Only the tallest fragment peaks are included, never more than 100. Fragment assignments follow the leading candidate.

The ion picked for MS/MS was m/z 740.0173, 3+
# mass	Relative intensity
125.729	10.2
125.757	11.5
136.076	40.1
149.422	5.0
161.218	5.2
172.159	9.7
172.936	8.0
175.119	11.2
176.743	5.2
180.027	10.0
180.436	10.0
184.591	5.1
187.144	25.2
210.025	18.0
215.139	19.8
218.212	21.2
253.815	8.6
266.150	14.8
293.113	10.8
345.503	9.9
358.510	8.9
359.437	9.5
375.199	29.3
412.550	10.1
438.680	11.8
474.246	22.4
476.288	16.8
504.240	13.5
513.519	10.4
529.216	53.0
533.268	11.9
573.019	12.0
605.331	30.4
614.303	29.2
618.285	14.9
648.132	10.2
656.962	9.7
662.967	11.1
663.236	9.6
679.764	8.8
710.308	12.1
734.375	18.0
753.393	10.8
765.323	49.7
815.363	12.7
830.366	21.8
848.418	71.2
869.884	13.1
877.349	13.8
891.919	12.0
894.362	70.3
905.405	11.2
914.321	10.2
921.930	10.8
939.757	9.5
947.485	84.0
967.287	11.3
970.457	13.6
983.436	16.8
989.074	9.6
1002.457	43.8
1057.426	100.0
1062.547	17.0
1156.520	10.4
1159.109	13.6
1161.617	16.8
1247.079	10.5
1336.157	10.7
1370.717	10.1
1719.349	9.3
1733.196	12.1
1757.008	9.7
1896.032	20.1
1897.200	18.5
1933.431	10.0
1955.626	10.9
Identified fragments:
136.076 imm. Y
175.119 y1
187.144 a2
215.139 b2
266.150 int(PPA)
375.199 y3
438.680 y7-H2O^2
476.288 int(PPAPI)
504.240 y4
529.216 y8^2
605.331 int(PPAPIE)
618.285 y5
765.323 y6
830.366 y7-CH4SO
869.884 y14^2
894.362 y7
905.405 y15^2
970.457 y17-CH4SO^2
1002.457 y17^2
1057.426 y8
1062.547 b10
1161.617 b11
Likeliest peptide: LTPPAPIEENVYEM[Oxidation]NEAER
Posterior probability: 99%
Alternatives: n/a
Modified residues: oxidation on M14; Formula: C95H148N24O35S; Calculated monoisotopic mass: 2217.0260 Da; Matched intensity: 46%; Bonds covered: 11 of 18; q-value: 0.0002; Order not fixed by the main ion series: L1-T2, P6-N10, A17-E18

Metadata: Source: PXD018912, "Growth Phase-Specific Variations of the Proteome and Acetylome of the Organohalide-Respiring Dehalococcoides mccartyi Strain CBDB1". Sample organism: Dehalococcoides mccartyi CBDB1. Conditions of this sample: strain: CBDB1; material: cells; medium: carbonate-buffered synthetic medium with acetate, hydrogen and 1,2,3-trichlorobenzene. Peptides were generated by digestion with trypsin.